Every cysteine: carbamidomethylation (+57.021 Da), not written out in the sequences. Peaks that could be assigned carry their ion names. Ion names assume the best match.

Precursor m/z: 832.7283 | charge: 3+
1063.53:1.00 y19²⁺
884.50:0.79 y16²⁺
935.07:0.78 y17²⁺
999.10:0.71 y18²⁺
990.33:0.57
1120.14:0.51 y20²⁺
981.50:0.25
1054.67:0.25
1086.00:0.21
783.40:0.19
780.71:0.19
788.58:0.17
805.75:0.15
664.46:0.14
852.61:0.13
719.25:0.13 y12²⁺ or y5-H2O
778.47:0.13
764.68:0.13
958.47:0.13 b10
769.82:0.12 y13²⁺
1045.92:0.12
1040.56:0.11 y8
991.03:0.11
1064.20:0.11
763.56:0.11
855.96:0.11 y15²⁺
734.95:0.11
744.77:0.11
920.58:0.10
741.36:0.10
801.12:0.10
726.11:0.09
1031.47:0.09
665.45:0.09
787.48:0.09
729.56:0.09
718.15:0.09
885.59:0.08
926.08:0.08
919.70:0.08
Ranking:
  SGILEQTGATTGVLQSDTM(ox)DHYR, probable
Elemental formula: C103H166N30O40S | Calculated mass: 2495.1598 Da | Precursor error: +1.3 ppm | Intensity explained: 51% | Order taken from the database: S1-I3, A9-T10, T11-Q15, S16-R23

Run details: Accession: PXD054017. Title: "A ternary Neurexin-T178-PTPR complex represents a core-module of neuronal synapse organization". Species in the dataset: Mus musculus and Rattus norvegicus. Recorded for this sample: material: brain membrane fraction; treatment: affinity purification with anti-NRX1-3; method: Orbitrap Elite, CID top10. The enzyme used for digestion was trypsin. The spectra were recorded with CID fragmentation. Fragments were measured at unit resolution, so match them within 0.5 m/z.